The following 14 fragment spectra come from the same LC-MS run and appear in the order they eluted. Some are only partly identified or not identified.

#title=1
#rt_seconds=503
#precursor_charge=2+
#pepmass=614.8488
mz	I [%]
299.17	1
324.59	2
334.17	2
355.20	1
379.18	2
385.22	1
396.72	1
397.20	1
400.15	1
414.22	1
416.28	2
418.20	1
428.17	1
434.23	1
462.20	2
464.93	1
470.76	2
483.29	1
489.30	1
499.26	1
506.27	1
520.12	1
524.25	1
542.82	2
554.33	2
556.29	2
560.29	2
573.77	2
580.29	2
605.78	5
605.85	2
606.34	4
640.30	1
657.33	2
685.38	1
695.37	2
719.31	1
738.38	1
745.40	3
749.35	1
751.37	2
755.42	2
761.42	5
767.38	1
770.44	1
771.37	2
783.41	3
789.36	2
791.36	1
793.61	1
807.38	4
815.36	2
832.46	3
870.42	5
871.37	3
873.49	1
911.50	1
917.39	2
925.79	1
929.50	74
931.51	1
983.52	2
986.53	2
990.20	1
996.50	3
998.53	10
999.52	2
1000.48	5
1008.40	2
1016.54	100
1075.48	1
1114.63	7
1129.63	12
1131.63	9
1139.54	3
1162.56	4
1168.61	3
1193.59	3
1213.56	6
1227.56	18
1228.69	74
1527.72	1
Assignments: y6+ 761.42, y7+ +A 832.46, y8+ +P 929.50, y9+ +S 1016.54, y10+ +L 1129.63, b9+ 983.52, y8-H2O+ 911.50, y9-H2O+ 998.53, y9-NH3+ 999.52, p-H2O++ 605.85, p-NH3++ 606.34, p+ 1228.69
Top candidate: VLSPADK(+57.02)TNVK, low, 45%; alternatively VLSPAD(+57.02)KTNVK, very low, 25%
Localization is not certain.

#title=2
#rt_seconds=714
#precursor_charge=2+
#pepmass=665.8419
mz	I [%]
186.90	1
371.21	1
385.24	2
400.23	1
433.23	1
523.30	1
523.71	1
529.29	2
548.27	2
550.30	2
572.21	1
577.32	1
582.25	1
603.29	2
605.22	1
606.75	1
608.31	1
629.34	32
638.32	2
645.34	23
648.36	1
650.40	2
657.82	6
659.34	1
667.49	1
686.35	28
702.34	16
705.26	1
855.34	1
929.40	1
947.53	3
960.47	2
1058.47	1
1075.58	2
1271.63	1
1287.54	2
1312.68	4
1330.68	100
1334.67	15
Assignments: nothing assigned
Top candidate: no confident match

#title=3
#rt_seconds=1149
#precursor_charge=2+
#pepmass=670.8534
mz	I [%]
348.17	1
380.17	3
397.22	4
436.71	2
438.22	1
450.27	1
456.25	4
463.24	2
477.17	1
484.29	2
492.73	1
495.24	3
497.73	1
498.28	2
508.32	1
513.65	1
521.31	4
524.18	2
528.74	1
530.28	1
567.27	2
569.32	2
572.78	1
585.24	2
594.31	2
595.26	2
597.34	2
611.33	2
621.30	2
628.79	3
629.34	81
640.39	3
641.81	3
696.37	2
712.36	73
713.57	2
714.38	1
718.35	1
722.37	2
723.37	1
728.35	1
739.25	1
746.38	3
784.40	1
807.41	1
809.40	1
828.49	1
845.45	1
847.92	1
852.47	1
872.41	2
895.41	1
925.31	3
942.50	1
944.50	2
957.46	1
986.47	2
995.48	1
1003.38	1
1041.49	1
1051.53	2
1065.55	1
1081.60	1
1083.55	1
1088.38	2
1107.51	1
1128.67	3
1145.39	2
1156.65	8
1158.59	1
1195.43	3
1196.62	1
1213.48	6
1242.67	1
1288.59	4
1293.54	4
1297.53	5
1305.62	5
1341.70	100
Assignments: nothing assigned
Top candidate: no reliable match

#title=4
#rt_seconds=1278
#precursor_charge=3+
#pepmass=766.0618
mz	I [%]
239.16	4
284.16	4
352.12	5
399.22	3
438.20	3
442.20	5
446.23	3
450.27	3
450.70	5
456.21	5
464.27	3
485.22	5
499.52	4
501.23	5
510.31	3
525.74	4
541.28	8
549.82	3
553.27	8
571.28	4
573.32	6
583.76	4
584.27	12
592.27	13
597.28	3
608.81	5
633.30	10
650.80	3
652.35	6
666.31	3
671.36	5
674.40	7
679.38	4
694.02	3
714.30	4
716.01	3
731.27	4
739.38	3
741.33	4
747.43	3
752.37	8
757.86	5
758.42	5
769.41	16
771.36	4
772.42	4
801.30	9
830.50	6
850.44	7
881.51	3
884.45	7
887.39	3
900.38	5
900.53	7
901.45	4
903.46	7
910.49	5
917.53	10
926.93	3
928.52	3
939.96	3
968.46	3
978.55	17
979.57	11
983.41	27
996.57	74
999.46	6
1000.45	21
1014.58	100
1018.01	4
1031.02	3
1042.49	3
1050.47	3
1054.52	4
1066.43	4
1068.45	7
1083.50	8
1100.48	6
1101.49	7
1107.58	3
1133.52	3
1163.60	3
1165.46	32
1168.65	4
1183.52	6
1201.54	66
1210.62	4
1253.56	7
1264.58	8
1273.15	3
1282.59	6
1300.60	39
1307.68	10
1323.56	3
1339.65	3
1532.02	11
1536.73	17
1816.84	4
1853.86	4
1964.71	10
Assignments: nothing assigned
Top candidate: none found

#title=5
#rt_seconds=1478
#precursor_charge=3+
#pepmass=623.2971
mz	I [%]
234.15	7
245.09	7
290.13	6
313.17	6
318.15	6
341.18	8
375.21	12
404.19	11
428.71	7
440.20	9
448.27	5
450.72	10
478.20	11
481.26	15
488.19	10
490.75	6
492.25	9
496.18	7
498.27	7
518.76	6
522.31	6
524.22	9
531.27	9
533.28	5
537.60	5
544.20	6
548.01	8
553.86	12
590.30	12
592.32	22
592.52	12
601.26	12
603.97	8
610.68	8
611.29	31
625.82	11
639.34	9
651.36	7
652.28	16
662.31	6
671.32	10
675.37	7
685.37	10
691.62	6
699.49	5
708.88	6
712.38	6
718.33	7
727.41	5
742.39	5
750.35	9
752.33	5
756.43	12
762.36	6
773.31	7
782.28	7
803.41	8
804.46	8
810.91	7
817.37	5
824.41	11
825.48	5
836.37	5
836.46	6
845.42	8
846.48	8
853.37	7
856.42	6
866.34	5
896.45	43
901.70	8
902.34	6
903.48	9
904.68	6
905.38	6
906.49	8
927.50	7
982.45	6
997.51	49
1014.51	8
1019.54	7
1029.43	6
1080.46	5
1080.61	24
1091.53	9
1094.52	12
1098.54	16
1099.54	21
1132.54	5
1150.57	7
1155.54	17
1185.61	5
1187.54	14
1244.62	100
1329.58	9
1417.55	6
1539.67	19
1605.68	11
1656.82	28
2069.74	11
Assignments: y8+ 896.45, y9+ +T 997.51, y10+ +T 1098.54, b9+ 1029.43, b11++ +TA 601.26, b3-NH3+ 404.19, b6-H2O+ 752.33, b7-H2O+ 853.37, b8-NH3++ 478.20, b14-NH3+ 1605.68, y10+ 13C 1099.54
Top candidate: YKEDFSTTGTAYFE(-18.01)VK, very low, 25%; alternatively YKEDFSTTGT(-18.01)AYFEVK, very low, 10%
Localization is not certain.

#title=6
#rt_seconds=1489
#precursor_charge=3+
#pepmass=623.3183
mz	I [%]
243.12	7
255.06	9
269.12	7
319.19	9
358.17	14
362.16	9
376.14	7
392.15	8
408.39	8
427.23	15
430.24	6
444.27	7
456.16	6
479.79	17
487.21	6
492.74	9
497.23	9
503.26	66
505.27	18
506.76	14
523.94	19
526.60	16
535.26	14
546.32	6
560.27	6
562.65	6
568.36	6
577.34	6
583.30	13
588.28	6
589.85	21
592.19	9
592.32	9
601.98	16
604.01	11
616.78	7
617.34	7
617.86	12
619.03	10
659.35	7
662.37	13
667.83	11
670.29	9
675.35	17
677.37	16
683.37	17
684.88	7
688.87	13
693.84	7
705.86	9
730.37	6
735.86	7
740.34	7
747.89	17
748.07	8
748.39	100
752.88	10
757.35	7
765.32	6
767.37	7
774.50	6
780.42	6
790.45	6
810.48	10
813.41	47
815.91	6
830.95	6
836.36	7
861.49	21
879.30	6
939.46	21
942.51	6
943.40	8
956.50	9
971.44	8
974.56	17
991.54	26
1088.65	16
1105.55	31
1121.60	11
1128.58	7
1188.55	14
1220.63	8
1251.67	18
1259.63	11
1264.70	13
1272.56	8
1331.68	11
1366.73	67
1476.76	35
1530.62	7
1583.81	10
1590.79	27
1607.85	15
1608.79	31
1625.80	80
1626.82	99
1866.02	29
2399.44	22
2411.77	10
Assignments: y3+ +TAK 319.19, y5+ +RW(+15.99) 677.37, y6+ +L 790.45, y7+ +A 861.49, y8+ +I 974.56, y10+ +YN 1251.67, y11++ +N 683.37, y12++ +E 747.89, y13+ +M 1625.80, y13++ 813.41, y4-H2O+ 503.26, y5-H2O+ 659.35, y10-H2O++ 617.34, y12-H2O+ 1476.76, y13-NH3+ 1608.79, internal-NYN 392.15
Top candidate: EIMENYNIALRW(+15.99)TAK, moderate, 70%

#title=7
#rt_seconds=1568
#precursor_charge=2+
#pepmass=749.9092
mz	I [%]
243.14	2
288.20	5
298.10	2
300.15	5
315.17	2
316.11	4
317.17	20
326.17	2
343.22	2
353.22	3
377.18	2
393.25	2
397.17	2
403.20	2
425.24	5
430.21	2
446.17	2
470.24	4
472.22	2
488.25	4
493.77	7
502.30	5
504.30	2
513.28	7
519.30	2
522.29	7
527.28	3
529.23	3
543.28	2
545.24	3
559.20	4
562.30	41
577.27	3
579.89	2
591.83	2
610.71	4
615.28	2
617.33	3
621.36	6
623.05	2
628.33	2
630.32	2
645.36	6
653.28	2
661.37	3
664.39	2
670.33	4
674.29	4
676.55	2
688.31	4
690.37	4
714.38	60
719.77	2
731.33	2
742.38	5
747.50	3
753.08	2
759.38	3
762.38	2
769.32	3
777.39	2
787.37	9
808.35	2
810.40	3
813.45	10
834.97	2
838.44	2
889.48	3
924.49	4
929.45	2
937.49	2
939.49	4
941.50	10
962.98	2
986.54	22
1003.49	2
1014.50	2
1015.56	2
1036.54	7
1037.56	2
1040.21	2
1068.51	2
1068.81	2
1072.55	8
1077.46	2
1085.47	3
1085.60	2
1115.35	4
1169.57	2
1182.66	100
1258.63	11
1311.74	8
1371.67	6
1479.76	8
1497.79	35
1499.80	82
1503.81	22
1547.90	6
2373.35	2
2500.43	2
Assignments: y5+ 562.30, y6+ +V 661.37, y8+ +DL 889.48, y9+ +P 986.54, y9++ 493.77, y10+ +V 1085.60, y11+ +P 1182.66, y11++ 591.83, b2+ +MK(+57.02) 317.17, b4+ +PV 513.28, b7+ +PDL 838.44, internal-PDL 326.17, internal-VPDL 425.24, internal-PVPDLV 621.36
Top candidate: MK(+57.02)PVPDLVPGNFK, very low, 30%; alternatively M(+57.02)KPVPDLVPGNFK, very low, 25%; alternatively (+57.02)-MKPVPDLVPGNFK, very low, 20%
Localization is not certain.

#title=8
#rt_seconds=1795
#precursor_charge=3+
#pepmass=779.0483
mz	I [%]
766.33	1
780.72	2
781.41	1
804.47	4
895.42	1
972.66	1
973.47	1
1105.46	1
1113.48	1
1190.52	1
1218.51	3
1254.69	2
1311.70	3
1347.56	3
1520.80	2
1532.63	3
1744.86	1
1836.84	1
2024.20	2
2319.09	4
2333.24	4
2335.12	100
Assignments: y7+ 804.47, y11+ 1254.69, y12+ +G 1311.70, b11+ 1218.51, b12+ +E 1347.56, b14++ +AL 766.33, p+ 2335.12
Top candidate: KGDT(-18.01)FSC(+57.02)M(+15.99)VGHEALPLAFTQK, very low, 15%; alternatively KGDTFS(-18.01)C(+57.02)M(+15.99)VGHEALPLAFTQK, very low, 10%; alternatively KGD(-18.01)TFSC(+57.02)M(+15.99)VGHEALPLAFTQK, very low, 10%
Localization is not certain.

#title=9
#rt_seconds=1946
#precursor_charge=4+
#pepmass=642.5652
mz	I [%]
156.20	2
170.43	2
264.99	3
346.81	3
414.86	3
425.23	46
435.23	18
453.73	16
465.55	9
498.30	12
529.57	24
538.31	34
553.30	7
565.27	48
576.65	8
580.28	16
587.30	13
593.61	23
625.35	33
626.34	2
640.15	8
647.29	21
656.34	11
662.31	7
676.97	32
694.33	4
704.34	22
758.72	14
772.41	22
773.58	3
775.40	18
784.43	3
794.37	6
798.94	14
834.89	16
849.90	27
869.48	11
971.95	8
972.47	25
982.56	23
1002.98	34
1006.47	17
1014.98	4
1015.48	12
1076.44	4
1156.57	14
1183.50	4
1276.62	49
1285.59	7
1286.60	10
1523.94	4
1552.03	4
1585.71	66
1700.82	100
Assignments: y3+ +P(+15.99)HR 425.23, y4+ +L 538.31, y6+ +FS 772.41, y7++ +P 435.23, y8+ +L 982.56, b7++ 453.73, b10+ +DTY 1285.59, b12+ +HY 1585.71, b13++ +L 849.90, b15++ +PF 971.95, b16++ +S 1015.48, b16-H2O++ 1006.47, b10+ 13C 1286.60
Top candidate: FFTREPQDTYHYLPFSLP(+15.99)HR, very low, 30%; alternatively FFTREPQDTYHYLPFSLPH(+15.99)R, very low, 10%
Localization is not certain.

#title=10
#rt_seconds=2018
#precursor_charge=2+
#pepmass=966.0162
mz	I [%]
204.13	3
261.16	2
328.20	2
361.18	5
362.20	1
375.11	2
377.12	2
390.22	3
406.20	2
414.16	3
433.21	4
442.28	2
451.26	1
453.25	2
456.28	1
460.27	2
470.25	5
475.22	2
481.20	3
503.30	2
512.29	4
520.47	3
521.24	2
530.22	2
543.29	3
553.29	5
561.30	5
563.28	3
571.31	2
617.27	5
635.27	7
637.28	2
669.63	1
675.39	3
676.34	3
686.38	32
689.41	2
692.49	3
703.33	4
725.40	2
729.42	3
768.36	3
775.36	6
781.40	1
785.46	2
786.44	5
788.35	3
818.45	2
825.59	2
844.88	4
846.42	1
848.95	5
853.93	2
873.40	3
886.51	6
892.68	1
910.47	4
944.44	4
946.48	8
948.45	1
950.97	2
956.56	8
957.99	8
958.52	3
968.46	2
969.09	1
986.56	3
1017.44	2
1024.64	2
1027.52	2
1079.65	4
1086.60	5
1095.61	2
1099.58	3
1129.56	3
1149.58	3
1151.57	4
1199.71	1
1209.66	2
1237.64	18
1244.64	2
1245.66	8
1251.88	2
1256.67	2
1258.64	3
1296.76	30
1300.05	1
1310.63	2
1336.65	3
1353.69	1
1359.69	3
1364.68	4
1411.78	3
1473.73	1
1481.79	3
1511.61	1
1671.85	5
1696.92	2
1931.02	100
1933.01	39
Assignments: y6+ 686.38, y7+ +V 785.46, y8+ +T 886.51, y10+ +TV 1086.60, y11+ +I 1199.71, y12+ +P 1296.76, y13+ +D 1411.78, b3+ +(+57.02)-LFD 433.21, b5+ +SD 635.27, b11+ 1245.66, y5-H2O+ 571.31, y14-NH3+ 1481.79, b5-H2O+ 617.27, b9-H2O+ 1027.52, p+ 1931.02
Top candidate: (+57.02)-LFDSDPITVTVPVEVSR, low, 60%; alternatively LFD(+57.02)SDPITVTVPVEVSR, very low, 25%
Localization is not certain.

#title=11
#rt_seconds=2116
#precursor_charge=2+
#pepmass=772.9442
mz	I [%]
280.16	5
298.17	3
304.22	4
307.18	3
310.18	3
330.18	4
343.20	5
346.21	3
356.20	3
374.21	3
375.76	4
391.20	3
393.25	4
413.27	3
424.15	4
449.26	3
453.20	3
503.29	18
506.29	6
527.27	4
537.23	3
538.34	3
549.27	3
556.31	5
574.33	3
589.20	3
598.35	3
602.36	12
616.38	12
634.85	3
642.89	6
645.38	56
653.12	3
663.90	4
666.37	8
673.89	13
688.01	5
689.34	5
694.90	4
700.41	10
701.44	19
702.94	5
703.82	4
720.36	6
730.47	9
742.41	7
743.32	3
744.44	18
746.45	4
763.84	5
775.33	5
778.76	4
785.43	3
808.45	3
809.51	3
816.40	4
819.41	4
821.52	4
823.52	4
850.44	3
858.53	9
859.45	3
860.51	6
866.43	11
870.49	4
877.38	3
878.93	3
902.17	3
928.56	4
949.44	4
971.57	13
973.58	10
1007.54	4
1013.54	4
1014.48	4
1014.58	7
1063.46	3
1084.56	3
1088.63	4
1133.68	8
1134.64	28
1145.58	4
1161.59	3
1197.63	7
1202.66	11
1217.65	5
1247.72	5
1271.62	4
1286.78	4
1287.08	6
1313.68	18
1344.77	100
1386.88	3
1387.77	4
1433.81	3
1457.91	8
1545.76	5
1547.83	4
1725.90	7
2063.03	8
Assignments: y5+ 645.38, y6+ +V 744.44, y8+ +NL 971.57, y9+ +Y 1134.64, y10+ +I 1247.72, y11+ +P 1344.77, b3+ +LSP 298.17, b5+ +IY 574.33, b3-H2O+ 280.16, b4-H2O+ 393.25, b5-H2O+ 556.31, internal-IYN 391.20, internal-PIYNLV 700.41
Top candidate: LSPIYNLVPVK(+43.01)MK, low, 60%; alternatively LSPIYNLVPVKMK(+43.01), very low, 30%
Localization is not certain.

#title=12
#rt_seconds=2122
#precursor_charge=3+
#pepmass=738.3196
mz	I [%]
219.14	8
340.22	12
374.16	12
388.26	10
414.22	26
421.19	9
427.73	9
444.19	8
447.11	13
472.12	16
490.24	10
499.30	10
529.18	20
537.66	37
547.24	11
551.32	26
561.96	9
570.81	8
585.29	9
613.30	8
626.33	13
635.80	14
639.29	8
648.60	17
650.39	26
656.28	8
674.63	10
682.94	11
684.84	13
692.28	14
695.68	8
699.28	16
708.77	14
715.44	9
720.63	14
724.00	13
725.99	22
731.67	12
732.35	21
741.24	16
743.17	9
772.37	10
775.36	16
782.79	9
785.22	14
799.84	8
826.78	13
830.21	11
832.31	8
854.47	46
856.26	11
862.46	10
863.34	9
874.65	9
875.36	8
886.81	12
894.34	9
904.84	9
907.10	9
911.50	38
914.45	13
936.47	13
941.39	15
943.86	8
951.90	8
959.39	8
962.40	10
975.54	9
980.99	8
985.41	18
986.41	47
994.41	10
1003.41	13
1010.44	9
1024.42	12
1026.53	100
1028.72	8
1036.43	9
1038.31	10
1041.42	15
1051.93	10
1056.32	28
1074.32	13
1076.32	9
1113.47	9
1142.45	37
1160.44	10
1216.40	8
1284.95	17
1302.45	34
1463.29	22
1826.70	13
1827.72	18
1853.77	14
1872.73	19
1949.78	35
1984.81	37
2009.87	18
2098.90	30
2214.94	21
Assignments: y4+ 388.26, y5+ +Y 551.32, y6+ +V 650.39, y8+ +GF 854.47, y9+ +G 911.50, y10+ +D 1026.53, b12+ 1302.45, b19+ 2009.87, y20-H2O++ 1041.42
Top candidate: IMNGEADAM(+15.99)SLDGGFVYIAGK, carrying a calcium ion in place of two protons (+37.947 Da) at an undetermined site, very low, 30%; alternatively IM(+15.99)NGEADAMSLDGGFVYIAGK + a calcium ion in place of two protons (+37.947 Da) (site open), very low, 10%
Localization is not certain.

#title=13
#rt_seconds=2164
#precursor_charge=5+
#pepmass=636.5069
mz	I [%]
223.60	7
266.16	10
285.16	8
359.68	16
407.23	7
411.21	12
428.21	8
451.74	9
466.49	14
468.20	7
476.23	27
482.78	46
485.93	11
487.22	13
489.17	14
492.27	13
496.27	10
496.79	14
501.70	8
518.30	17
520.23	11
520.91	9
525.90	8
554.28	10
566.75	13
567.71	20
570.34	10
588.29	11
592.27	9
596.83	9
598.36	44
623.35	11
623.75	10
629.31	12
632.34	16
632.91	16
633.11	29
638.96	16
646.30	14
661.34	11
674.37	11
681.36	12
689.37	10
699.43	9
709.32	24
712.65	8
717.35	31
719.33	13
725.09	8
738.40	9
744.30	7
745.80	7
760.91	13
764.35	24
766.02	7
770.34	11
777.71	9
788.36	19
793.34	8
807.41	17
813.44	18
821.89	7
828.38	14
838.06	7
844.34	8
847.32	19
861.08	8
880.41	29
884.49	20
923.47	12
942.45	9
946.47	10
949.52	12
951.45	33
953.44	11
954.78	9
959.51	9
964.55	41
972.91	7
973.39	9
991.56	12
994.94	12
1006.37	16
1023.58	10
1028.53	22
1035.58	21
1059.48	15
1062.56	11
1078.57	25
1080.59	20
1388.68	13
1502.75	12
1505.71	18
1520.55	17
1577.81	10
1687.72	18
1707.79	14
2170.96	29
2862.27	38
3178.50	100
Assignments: y4+ 492.27, y7+ +SDL 807.41, y9++ +AL 496.27, y10+ +S 1078.57, y24+++ 861.08, b6+ 598.36, b8+ +TN 813.44, b8++ 407.23, b9+ +A 884.49, y2-H2O+ 266.16, y8-H2O++ 451.74, b16-H2O+ 1687.72, b21-NH3+ 2170.96, p-H2O^5 632.91, p-NH3^5 633.11
Top candidate: KVADALTNAVAHVDDM(+15.99)PNALSALSDLHAHK with a calcium ion in place of two protons (+37.947 Da) (unlocalised), very low, 30%; alternatively KVADALTNAVAHVDDMP(+15.99)NALSALSDLHAHK plus a calcium ion in place of two protons (+37.947 Da), site not determined, very low, 5%
Localization is not certain.

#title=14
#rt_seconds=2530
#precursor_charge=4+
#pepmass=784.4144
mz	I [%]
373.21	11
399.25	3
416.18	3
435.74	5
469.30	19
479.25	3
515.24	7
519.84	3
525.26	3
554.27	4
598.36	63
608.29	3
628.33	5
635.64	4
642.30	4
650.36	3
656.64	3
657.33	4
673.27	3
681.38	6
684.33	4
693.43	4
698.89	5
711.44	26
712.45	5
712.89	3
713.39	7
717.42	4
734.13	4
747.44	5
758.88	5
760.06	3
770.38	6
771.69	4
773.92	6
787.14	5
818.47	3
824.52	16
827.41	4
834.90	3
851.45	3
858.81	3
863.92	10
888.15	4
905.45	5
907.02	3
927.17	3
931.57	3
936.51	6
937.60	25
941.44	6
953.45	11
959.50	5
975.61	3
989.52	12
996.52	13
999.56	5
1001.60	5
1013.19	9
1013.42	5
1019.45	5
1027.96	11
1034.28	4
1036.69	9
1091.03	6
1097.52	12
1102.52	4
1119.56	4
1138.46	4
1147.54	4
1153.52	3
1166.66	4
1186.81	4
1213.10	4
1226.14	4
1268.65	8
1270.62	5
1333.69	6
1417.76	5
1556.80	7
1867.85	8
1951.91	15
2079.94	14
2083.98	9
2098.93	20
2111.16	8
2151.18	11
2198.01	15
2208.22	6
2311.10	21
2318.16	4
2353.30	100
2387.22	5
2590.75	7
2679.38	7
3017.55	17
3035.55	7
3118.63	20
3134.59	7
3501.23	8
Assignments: y3+ +PEK 373.21, y5+ +PK 598.36, y6+ +L 711.44, y7+ +I 824.52, y8+ +L 937.60, y8++ 469.30, y9+ +V 1036.69, y16++ 907.02, y27+ 3035.55, b18+ 1951.91, b19+ +M(+15.99) 2098.93, b20+ +V 2198.01, b21+ +L 2311.10, y6-H2O+ 693.43, y10-NH3+ 1166.66, y27-H2O+ 3017.55, b20-NH3++ 1091.03, b21-NH3++ 1147.54
Top candidate: VAEGTQVLELPFKGDDITM(+15.99)VLILPKPEK with a calcium ion in place of two protons (+37.947 Da); the site is not settled, very low, 35%

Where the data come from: The analysed material came from Homo sapiens. Proteins were proteolysed with trypsin. Acquisition was done on maXis.